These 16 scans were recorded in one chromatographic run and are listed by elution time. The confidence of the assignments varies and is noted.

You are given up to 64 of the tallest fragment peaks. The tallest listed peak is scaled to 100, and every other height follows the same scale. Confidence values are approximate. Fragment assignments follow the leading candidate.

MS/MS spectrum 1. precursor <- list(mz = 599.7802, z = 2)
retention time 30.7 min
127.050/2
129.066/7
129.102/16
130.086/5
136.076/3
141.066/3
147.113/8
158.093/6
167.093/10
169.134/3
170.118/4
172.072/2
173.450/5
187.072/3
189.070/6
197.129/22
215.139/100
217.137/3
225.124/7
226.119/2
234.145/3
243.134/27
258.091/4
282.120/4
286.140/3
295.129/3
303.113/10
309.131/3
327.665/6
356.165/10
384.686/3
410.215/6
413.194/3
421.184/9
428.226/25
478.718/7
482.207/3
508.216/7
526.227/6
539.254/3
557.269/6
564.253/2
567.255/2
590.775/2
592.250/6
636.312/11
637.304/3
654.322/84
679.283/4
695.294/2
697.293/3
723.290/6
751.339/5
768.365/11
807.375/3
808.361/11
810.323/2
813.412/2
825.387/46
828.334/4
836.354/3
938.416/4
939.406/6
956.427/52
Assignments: y(1) +K (147.113); y(2) +S (234.145); y(3) +H[Carbamidomethyl] (428.226); y(4) +E (557.269); y(5) +P (654.322); y(5)^2 (327.665); y(6) +N (768.365); y(6)^2 (384.686); y(7) +G (825.387); y(7)^2 (413.194); y(8) +M (956.427); y(8)^2 (478.718); b(2) +EI (243.134); y(1)-H2O (129.102); y(1)-NH3 (130.086); y(3)-H2O (410.215); y(4)-H2O (539.254); y(5)-H2O (636.312); y(6)-NH3 (751.339); y(7)-H2O (807.375); y(7)-NH3 (808.361); y(8)-H2O (938.416); y(8)-NH3 (939.406); b(2)-H2O (225.124); b(3)-H2O (356.165); a(2) (215.139); prec-H2O^2 (590.775); internal GN (172.072); internal MG (189.070); internal H[Carbamidomethyl]S (282.120); internal MGN (303.113); internal PEH[Carbamidomethyl] (421.184); internal PEH[Carbamidomethyl]S (508.216)
Suggested sequence: EIMGNPEH[Carbamidomethyl]SK
Reliability: 0.75

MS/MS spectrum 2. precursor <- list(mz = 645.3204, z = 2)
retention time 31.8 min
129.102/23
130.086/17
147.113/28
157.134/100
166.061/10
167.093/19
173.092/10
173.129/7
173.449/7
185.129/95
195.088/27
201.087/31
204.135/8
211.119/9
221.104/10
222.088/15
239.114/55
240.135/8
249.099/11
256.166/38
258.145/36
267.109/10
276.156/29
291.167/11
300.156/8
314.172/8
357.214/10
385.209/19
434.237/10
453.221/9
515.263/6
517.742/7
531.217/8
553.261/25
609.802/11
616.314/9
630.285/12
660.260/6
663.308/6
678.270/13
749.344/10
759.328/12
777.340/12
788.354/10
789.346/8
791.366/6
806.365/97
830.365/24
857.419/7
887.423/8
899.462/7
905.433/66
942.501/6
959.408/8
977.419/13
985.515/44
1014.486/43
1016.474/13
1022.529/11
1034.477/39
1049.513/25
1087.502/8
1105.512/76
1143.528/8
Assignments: y(1) +K (147.113); y(2) +E (276.156); y(6) (749.344); y(7) +G (806.365); y(8) +V (905.433); y(8)^2 (453.221); y(9) +E (1034.477); y(9)^2 (517.742); y(10) +A (1105.512); y(10)^2 (553.261); y(11)^2 +L (609.802); b(2) +AL (185.129); b(3) +A (256.166); b(4) +E (385.209); b(9) (899.462); b(10) +D (1014.486); b(11) +E (1143.528); y(1)-H2O (129.102); y(1)-NH3 (130.086); y(2)-H2O (258.145); y(7)-H2O (788.354); y(7)-NH3 (789.346); y(8)-H2O (887.423); y(9)-H2O (1016.474); y(10)-H2O (1087.502); a(2) (157.134); a(4) (357.214); internal AE-CO (173.092); internal AE (201.087); internal AEV (300.156); internal LAE (314.172)
Suggested sequence: ALAEVGSRDDEK
Reliability: 0.99
Elemental formula: C52H88N16O22
Monoisotopic mass: 1288.6259 Da
Species: Fusobacterium nucleatum

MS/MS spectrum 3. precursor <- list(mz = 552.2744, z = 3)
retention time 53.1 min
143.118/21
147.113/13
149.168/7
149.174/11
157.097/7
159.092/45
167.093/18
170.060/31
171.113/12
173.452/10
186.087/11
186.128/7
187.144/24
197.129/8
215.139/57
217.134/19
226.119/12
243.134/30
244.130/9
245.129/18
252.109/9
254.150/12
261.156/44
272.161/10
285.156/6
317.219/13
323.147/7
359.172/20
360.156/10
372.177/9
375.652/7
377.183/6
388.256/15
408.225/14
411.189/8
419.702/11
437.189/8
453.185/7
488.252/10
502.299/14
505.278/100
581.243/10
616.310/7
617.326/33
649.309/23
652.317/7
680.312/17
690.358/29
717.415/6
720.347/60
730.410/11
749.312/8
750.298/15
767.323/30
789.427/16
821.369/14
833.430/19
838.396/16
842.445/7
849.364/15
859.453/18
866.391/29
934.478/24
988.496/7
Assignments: y(1) +K (147.113); y(2) +N (261.156); y(3) +F (408.225); y(4) +P (505.278); y(6) +GQ (690.358); y(7) +V (789.427); b(7) (767.323); b(8) +V (866.391); y(2)-NH3 (244.130); y(4)-NH3 (488.252); y(5)-NH3 (616.310); b(7)-H2O (749.312); b(7)-NH3 (750.298); b(7)-NH3^2 (375.652); b(8)-NH3 (849.364); a(8) (838.396); internal VGQ (285.156); internal AGH[Carbamidomethyl] (323.147); internal PFN (359.172); internal AGH[Carbamidomethyl]N (437.189); internal GH[Carbamidomethyl]NS (453.185); imm(W) (159.092)
Suggested sequence: WAGH[Carbamidomethyl]NSGVVGQPFNK
Reliability: 0.55
Lower-ranked matches: [Carbamidomethyl]-WAGHNSGVVGQPFNK (prob. 0.10)

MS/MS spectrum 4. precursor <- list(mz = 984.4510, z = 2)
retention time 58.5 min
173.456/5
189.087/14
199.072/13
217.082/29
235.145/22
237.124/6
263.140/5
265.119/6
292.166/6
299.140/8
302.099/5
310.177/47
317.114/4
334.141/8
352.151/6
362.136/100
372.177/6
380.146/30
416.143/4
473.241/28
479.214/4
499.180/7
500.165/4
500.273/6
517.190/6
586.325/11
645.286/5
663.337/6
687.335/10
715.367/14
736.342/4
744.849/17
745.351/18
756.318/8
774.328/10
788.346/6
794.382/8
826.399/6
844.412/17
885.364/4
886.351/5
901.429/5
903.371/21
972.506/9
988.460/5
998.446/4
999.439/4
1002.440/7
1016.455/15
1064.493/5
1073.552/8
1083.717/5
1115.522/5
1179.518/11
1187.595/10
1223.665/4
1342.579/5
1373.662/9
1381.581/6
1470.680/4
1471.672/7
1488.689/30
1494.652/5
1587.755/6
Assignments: y(2) +YK (310.177); y(3) +Y (473.241); y(4) +I (586.325); y(5) +E (715.367); y(6) +E (844.412); y(7) +K (972.506); y(8) +T (1073.552); y(9) +N (1187.595); y(11) +GE (1373.662); y(11)^2 (687.335); y(12) +N[Deamidated] (1488.689); y(12)^2 (744.849); y(13) +V (1587.755); y(13)^2 (794.382); b(2) +DT (217.082); b(3) +Y (380.146); b(4) +V (479.214); b(12) (1381.581); b(13) +I (1494.652); y(2)-H2O (292.166); y(6)-H2O (826.399); y(12)-H2O (1470.680); y(12)-NH3 (1471.672); b(2)-H2O (199.072); b(3)-H2O (362.136); a(2) (189.087); a(3) (352.151); internal YV-CO (235.145); internal TY-CO (237.124); internal YV (263.140); internal TY (265.119); internal N[Deamidated]GE (302.099); internal EEI (372.177); internal N[Deamidated]GEN (416.143); internal KEEI (500.273); y(12)^2 isotope (745.351)
Suggested sequence: DTYVN[Deamidated]GENTKEEIYYK with an M+1 precursor
Reliability: 0.90
Elemental formula: C87H127N19O33
Monoisotopic mass: 1965.8844 Da
Species: Fusobacterium nucleatum

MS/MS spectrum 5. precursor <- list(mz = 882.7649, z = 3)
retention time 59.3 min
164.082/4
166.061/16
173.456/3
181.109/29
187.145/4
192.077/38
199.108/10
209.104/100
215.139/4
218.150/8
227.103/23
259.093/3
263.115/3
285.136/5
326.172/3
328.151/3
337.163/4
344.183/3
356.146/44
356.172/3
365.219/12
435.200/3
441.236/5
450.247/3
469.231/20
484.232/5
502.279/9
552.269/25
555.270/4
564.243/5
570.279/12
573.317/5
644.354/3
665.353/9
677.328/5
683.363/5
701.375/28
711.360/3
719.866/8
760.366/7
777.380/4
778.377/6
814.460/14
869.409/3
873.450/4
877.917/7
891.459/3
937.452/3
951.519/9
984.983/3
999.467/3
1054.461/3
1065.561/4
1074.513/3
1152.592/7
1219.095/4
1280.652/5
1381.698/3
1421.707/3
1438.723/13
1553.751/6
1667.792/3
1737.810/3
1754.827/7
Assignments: y(2) +AK (218.150); y(3) +F (365.219); y(4) +H (502.279); y(5) +A (573.317); y(6) +A (644.354); y(7) +G (701.375); y(8) +I (814.460); y(9) +H (951.519); y(10) +N (1065.561); y(11) +S (1152.592); y(13) +GA (1280.652); y(14) +T (1381.698); y(15) +G (1438.723); y(15)^2 (719.866); y(16) +N[Deamidated] (1553.751); y(16)^2 (777.380); y(17) +N (1667.792); y(18) +S (1754.827); y(18)^2 (877.917); y(20)^2 +TI (984.983); y(24)^2 (1219.095); b(2) +AH (209.104); b(4) +PE (435.200); b(5) +E (564.243); b(6) +L (677.328); b(7) +T (778.377); b(8) +I (891.459); y(15)-NH3 (1421.707); y(18)-NH3 (1737.810); y(18)-NH3^2 (869.409); b(7)-H2O (760.366); b(8)-H2O (873.450); a(2) (181.109); internal LT-CO (187.145); internal PE-CO (199.108); internal LT (215.139); internal PE (227.103); internal EE (259.093); internal HF (285.136); internal ELT-H2O (326.172); internal GAAH (337.163); internal ELT (344.183); internal PEE (356.146); internal AHF (356.172); internal PEEL (469.231); internal PEELT (570.279); internal PEELTI (683.363)
Suggested sequence: AHPEELTISNN[Deamidated]GTGASNHIGAAHFAK with an M+1 precursor
Reliability: 0.90
Elemental formula: C113H173N35O39
Monoisotopic mass: 2644.2630 Da
Species: Fusobacterium nucleatum

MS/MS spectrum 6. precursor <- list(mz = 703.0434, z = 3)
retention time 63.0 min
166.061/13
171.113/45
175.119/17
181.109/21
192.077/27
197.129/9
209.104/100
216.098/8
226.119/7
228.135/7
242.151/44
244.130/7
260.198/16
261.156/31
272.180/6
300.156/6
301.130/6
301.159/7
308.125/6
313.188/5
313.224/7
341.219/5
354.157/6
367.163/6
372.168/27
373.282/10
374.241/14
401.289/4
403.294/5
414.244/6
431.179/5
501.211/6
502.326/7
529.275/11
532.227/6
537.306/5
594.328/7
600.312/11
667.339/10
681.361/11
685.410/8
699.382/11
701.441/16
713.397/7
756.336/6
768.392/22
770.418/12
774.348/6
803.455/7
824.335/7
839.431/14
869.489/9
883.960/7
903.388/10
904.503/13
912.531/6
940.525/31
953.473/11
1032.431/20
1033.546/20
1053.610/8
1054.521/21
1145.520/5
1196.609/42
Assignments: y(2) +NK (261.156); y(3) +I (374.241); y(4) +Y (537.306); y(5) +G (594.328); y(6) +S (681.361); y(7) +S (768.392); y(8) +A (839.431); y(9) +N (953.473); y(10) +T (1054.521); y(17)^2 (883.960); b(2) +GL (171.113); b(3) +A (242.151); b(4) +V (341.219); b(9) (869.489); b(10) +A (940.525); b(11) +I (1053.610); y(2)-NH3 (244.130); a(4) (313.224); a(10) (912.531); internal SGY (308.125)
Suggested sequence: GLAVASNK[Methyl]NAITNASSGYINK
Reliability: 0.80

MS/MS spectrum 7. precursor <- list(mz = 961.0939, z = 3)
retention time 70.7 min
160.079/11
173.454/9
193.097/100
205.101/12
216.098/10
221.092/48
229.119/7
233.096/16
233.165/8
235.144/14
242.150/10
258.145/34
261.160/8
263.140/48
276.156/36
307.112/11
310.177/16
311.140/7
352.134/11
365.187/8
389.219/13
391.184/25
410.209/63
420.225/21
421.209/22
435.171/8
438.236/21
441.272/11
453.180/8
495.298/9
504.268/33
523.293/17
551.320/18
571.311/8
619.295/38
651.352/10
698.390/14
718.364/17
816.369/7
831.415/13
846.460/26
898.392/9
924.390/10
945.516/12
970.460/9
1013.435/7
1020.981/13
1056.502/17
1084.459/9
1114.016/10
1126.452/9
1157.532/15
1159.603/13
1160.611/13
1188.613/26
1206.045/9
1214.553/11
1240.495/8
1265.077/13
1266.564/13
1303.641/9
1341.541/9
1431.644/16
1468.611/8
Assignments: y(2) +EK (276.156); y(3) +D (391.184); y(4) +I (504.268); y(5) +D (619.295); y(6) +V (718.364); y(7) +K (846.460); y(10) +NID (1188.613); y(11) +N[Deamidated] (1303.641); y(14)^2 +AMR (831.415); y(16)^2 +YD (970.460); y(17)^2 +T (1020.981); y(18)^2 +A (1056.502); y(19)^2 +D (1114.016); y(20)^2 +S (1157.532); y(21)^2 +N (1214.553); y(22)^2 +T (1265.077); b(2) +GY (221.092); b(3) +M (352.134); b(4) +T (453.180); y(2)-H2O (258.145); y(21)-NH3^2 (1206.045); b(4)-H2O (435.171); a(2) (193.097); internal MT-CO (205.101); internal TN (216.098); internal ID (229.119); internal MT (233.096)
Suggested sequence: GYMTNSDATYDAMRN[Deamidated]NIDKVDIDEK with an M+1 precursor
Reliability: 0.80
Lower-ranked matches: GYMTNSDATYDAMRNN[Deamidated]IDKVDIDEK with an M+1 precursor (prob. 0.10)
Species: Fusobacterium nucleatum

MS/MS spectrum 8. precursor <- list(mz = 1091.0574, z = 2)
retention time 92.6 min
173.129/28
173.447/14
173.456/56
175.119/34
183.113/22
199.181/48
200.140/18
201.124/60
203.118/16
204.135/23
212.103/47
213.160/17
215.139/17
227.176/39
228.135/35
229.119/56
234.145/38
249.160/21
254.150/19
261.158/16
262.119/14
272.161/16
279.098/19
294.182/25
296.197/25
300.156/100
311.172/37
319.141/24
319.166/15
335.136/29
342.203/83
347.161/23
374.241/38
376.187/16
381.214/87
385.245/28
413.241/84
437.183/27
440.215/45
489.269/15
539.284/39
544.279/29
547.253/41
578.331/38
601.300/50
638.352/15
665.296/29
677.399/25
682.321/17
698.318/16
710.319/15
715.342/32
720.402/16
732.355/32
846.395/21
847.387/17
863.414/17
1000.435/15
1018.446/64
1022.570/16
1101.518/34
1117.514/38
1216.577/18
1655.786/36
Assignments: y(2) +GK (204.135); y(4) +GI (374.241); y(5) +D (489.269); y(7) +NE (732.355); y(8) +N (846.395); y(10) +GN[Deamidated] (1018.446); y(11) +V (1117.514); y(12) +V (1216.577); y(16) (1655.786); b(2) +LI (227.176); b(3) +D (342.203); b(4) +A (413.241); y(10)-H2O (1000.435); a(2) (199.181); a(4) (385.245); internal GIG (228.135); internal IDA (300.156); internal PNV (311.172); internal PNVE (440.215); internal PNVEV (539.284); internal PNVEVV (638.352)
Suggested sequence: LIDALPNVEVVGN[Deamidated]NNEDGIGK
Reliability: 0.70
Lower-ranked matches: LIDALPNVEVVGNN[Deamidated]NEDGIGK (prob. 0.25)
Species: Fusobacterium nucleatum

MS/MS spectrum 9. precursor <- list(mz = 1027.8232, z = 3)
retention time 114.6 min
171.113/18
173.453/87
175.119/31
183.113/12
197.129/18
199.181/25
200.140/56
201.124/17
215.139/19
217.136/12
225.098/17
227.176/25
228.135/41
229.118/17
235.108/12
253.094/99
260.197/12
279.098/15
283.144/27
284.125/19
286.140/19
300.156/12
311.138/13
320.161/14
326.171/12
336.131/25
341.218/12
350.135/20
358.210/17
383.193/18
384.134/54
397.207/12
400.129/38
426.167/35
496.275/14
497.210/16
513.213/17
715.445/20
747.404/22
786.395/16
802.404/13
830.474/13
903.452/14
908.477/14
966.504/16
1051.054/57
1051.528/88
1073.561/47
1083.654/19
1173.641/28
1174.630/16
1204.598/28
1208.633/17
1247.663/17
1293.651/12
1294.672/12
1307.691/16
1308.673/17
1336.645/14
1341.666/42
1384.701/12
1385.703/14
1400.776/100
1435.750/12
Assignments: y(1) +R (175.119); y(7) (802.404); y(8) +T (903.452); y(10) +GI (1073.561); y(11) +M (1204.598); y(12) +H (1341.666); b(2) +DH (253.094); b(3) +M[Oxidation] (400.129); b(4) +I (513.213); b(3)-CH4SO (336.131); a(2) (225.098); internal LDA (300.156); internal DAY (350.135)
Suggested sequence: DHM[Oxidation]ILDALTDAYHNIHMGITAENIAER with an M+1 precursor
Reliability: 0.80
Lower-ranked matches: DHM[Oxidation]ILDALTDAYHN[Deamidated]IHMGITAENIAER (prob. 0.10)
Species: Fusobacterium nucleatum

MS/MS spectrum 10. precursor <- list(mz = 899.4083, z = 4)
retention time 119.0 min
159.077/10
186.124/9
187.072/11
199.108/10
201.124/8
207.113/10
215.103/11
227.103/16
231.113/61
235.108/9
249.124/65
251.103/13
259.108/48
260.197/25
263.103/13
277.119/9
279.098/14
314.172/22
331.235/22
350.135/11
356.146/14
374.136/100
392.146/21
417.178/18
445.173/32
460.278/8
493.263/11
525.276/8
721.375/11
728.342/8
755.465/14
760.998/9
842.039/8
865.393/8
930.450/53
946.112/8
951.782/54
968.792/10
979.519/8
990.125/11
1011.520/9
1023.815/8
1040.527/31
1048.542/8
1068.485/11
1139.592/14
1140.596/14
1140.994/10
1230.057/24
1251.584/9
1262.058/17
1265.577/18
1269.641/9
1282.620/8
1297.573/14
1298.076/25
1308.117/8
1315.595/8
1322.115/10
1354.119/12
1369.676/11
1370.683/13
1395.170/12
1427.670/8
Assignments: y(2) +LK (260.197); y(3) +A (331.235); y(4) +E (460.278); y(16)^2 (1011.520); y(23)^3 (951.782); y(24)^3 +D (990.125); b(2) +EF (277.119); b(3) +D (392.146); y(16)-CH4SO^2 (979.519); b(2)-H2O (259.108); b(3)-H2O (374.136); b(4)-H2O (445.173); a(2) (249.124); internal LEA (314.172); internal DAY (350.135); internal PEE (356.146)
Suggested sequence: EFDAYDPEEMTEDVIRDREEM[Oxidation]FEQLEALK with an M+1 precursor
Reliability: 0.85
Elemental formula: C154H233N37O58S2
Monoisotopic mass: 3592.5862 Da
Species: Fusobacterium nucleatum

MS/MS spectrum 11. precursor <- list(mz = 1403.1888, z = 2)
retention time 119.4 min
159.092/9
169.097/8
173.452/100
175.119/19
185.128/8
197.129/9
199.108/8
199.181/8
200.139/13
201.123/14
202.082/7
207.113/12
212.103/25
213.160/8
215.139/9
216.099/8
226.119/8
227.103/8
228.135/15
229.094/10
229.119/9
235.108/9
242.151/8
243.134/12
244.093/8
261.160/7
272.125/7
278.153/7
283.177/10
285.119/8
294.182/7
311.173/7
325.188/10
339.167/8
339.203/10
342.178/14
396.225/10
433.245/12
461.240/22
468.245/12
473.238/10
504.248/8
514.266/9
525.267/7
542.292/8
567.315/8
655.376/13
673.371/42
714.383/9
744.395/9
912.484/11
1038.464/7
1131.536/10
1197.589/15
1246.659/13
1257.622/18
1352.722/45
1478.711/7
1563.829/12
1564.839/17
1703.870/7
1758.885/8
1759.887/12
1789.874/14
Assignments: y(2) +MK (278.153); y(6) (673.371); y(11) (1246.659); b(2) +NS (202.082); b(3)-H2O (285.119)
Suggested sequence: NSTNPAGISMEATGNISMILEPNLAMK with an M+1 precursor
Reliability: 0.45
Lower-ranked matches: NSTNPAGISMEATGN[Deamidated]ISMILEPNLAMK (prob. 0.10)

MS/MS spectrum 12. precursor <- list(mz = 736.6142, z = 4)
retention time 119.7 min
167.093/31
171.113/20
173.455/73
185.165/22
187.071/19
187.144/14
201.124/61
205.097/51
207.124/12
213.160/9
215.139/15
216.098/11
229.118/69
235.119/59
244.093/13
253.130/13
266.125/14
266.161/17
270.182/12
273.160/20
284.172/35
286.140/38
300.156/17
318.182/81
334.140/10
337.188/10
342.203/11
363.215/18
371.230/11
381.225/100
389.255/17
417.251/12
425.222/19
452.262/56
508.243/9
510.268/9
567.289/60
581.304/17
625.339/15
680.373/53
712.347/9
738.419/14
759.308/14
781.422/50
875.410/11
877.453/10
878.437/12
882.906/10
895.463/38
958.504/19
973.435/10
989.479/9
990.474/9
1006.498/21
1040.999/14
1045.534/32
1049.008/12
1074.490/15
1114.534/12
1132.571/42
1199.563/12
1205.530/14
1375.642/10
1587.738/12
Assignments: y(2) +HK (284.172); y(3) +P (381.225); y(4) +A (452.262); y(5) +D (567.289); y(6) +L (680.373); y(7) +T (781.422); y(8) +N (895.463); y(14) (1587.738); y(18)^2 (1049.008); y(19)^2 +M (1114.534); b(2) +FG (205.097); b(3) +I (318.182); b(4) +V (417.251); y(2)-H2O (266.161); y(3)-H2O (363.215); y(8)-H2O (877.453); y(8)-NH3 (878.437); y(9)-NH3 (1006.498); y(15)-NH3^2 (882.906); y(17)-H2O^2 (989.479); a(4) (389.255); internal GI (171.113); internal IV-CO (185.165); internal EG (187.071); internal TI-CO (187.144); internal VE-CO (201.124); internal PH-CO (207.124); internal IV (213.160); internal TI (215.139); internal TN (216.098); internal VE (229.118); internal PH (235.119); internal DQ (244.093); internal H[Carbamidomethyl]A (266.125); internal GIV (270.182); internal VEG (286.140); internal EGL (300.156); internal IVE (342.203); internal TTIH[Carbamidomethyl] (510.268)
Suggested sequence: FGIVEGLMTTIH[Carbamidomethyl]AYTNDQNTLDAPHK
Reliability: 0.70

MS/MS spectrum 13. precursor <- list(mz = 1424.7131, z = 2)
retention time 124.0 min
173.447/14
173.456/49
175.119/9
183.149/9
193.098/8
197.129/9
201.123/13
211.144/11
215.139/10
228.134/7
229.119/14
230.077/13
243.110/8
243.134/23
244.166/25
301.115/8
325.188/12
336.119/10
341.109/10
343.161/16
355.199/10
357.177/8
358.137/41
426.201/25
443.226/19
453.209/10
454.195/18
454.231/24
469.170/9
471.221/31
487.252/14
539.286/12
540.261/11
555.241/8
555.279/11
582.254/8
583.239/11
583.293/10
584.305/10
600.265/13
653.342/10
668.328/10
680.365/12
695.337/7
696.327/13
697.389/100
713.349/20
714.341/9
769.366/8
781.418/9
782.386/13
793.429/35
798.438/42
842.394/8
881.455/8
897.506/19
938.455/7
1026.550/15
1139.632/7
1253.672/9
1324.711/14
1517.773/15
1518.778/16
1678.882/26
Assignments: y(2) +PK (244.166); y(4) +NE (487.252); y(6) +PL (697.389); y(7) +T (798.438); y(8) +V (897.506); y(9) +E (1026.550); y(10) +L (1139.632); y(11) +N (1253.672); y(12) +A (1324.711); y(15) +PAW (1678.882); b(3) +GAN (243.110); b(4) +D (358.137); b(5) +I (471.221); b(6) +I (584.305); b(7) +E (713.349); y(3)-H2O (355.199); y(6)-NH3 (680.365); y(7)-NH3 (781.418); b(4)-NH3 (341.109); b(5)-H2O (453.209); b(5)-NH3 (454.195); b(7)-H2O (695.337); b(7)-NH3 (696.327); b(9)-NH3 (938.455); a(5) (443.226); internal PL-CO (183.149); internal VT (201.123); internal PL (211.144); internal IE-CO (215.139); internal NL (228.134); internal DI (229.119); internal ND (230.077); internal IE (243.134); internal AND (301.115); internal PLN (325.188); internal NDI (343.161); internal NLE (357.177); internal PLNE (454.231); internal PAWAN (540.261); internal PAWANL (653.342)
Suggested sequence: GANDIIEIEVDPAWANLEVTPLNEPK with an M+1 precursor
Reliability: 0.45

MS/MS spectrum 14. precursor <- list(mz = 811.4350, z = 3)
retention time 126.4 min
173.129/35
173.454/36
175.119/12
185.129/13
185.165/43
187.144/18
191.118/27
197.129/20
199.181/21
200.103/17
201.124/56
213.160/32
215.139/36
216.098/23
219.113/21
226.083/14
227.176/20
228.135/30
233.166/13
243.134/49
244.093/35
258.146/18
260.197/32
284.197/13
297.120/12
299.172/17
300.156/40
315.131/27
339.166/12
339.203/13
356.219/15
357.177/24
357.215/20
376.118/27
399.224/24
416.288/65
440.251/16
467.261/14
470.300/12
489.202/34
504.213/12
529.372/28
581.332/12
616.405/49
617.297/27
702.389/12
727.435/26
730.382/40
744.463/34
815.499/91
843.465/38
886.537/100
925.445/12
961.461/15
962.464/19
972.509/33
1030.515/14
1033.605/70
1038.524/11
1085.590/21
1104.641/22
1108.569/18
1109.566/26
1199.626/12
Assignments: y(2) +IK (260.197); y(4) +GV (416.288); y(5) +L (529.372); y(6) +S (616.405); y(7) +Q (744.463); y(8) +A (815.499); y(9) +A (886.537); y(10) +F (1033.605); y(11) +A (1104.641); b(3) +LKD (357.215); b(5) +ME (617.297); b(6) +L (730.382); b(7) +I (843.465); b(8) +E (972.509); b(9) +L (1085.590); b(10) +N (1199.626); y(7)-NH3 (727.435); b(3)-H2O (339.203); b(6)-NH3^2 (357.177); a(6) (702.389); internal SL-CO (173.129); internal VI-CO (185.165); internal AF-CO (191.118); internal LI-CO (199.181); internal AQ (200.103); internal SL (201.124); internal VI (213.160); internal EL-CO (215.139); internal QS (216.098); internal AF (219.113); internal NE-H2O (226.083); internal LI (227.176); internal LN (228.135); internal EL (243.134); internal NE (244.093); internal SLG (258.146); internal NEA-H2O (297.120); internal NEA (315.131); internal ELI (356.219); internal DME (376.118); internal DMEL (489.202); internal KDME (504.213)
Suggested sequence: LKDMELIELNEAFAAQSLGVIK
Reliability: 0.90
Elemental formula: C109H182N26O34S
Monoisotopic mass: 2431.3032 Da

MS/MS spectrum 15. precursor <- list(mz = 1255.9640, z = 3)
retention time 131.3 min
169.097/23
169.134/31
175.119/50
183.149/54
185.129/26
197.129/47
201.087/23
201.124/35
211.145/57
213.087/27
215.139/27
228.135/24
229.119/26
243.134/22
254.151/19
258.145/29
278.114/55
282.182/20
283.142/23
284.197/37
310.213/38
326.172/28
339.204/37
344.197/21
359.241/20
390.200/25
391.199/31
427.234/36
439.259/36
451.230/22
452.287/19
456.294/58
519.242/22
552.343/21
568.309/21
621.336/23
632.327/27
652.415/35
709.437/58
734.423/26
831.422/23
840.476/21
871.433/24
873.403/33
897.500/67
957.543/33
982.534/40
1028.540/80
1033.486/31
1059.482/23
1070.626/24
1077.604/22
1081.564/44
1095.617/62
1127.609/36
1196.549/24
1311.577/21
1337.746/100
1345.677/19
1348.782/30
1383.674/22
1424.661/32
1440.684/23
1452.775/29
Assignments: y(3) +NEK (390.200); y(4) +E (519.242); y(5) +L (632.327); y(7) +AQ (831.422); y(9) +SD (1033.486); y(10) +Y (1196.549); y(11) +D (1311.577); y(12) +L (1424.661); b(3) +LLG (284.197); b(11) (982.534); b(12) +I (1095.617); y(2)-H2O (258.145); y(25)-NH3^2 (1383.674); b(12)-H2O (1077.604)
Suggested sequence: LLGLASGGGQQIPVFTALGAEC[Carbamidomethyl]TVLDYSDAQLENEK with an M+1 precursor
Reliability: 0.90
Elemental formula: C164H262N42O57S
Monoisotopic mass: 3763.8615 Da
Species: Fusobacterium nucleatum

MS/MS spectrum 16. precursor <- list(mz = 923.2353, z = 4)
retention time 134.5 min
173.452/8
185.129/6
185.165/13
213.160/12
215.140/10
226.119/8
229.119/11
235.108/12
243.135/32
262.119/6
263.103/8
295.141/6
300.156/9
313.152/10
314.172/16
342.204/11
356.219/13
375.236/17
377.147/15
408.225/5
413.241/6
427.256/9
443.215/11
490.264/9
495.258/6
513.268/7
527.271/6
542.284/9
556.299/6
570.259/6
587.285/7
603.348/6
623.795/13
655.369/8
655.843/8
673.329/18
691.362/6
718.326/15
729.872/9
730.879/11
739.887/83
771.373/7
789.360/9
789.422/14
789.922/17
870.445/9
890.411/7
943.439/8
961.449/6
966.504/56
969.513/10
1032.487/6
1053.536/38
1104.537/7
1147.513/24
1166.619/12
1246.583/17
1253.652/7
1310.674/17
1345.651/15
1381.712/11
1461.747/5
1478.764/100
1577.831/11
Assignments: y(3) +ISR (375.236); y(4) +D (490.264); y(5) +L (603.348); y(8) +PEH (966.504); y(9) +S (1053.536); y(9)^2 (527.271); y(10) +L (1166.619); y(11) +S (1253.652); y(12) +G (1310.674); y(12)^2 (655.843); y(13) +A (1381.712); y(13)^2 (691.362); y(14) +P (1478.764); y(14)^2 (739.887); y(15) +V (1577.831); y(15)^2 (789.422); b(2) +N[Deamidated]F (263.103); b(3) +N (377.147); b(5) +PL (587.285); b(6) +M (718.326); b(7) +A (789.360); b(8) +T (890.411); b(9) +A (961.449); b(10) +A (1032.487); b(11) +D (1147.513); b(12) +V (1246.583); b(13) +V (1345.651); y(14)-NH3 (1461.747); y(14)-H2O^2 (730.879); b(5)-NH3 (570.259); b(9)-H2O (943.439); a(2) (235.108); internal AL (185.129); internal VI-CO (185.165); internal VI (213.160); internal LE-CO (215.140); internal PAG (226.119); internal VE (229.119); internal LE (243.135); internal FN (262.119); internal VEA (300.156); internal PAGS (313.152); internal DVV (314.172); internal IVE (342.204); internal LEI (356.219); internal IVEA (413.241); internal DVVI (427.256); internal EALE (443.215); internal PAGSLS (513.268); y(15)^2 isotope (789.922)
Suggested sequence: N[Deamidated]FNPLMATAADVVIVEALEIVPAGSLSPEHLDISR
Reliability: 0.50
Lower-ranked matches: NFN[Deamidated]PLMATAADVVIVEALEIVPAGSLSPEHLDISR (prob. 0.45)
Species: Fusobacterium nucleatum

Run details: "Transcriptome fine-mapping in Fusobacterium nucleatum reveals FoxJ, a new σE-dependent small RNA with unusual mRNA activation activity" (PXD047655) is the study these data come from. Source species: Fusobacterium nucleatum subsp. nucleatum ATCC 23726. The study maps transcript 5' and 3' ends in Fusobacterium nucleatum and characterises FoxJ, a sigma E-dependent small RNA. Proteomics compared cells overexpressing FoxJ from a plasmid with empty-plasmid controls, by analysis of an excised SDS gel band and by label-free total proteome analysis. The sample: strain: ATCC 23726; material: cells; genome: NZ_CP028109.1. Digestion enzyme: trypsin. The instrument was Orbitrap Fusion, and the fragmentation method was HCD.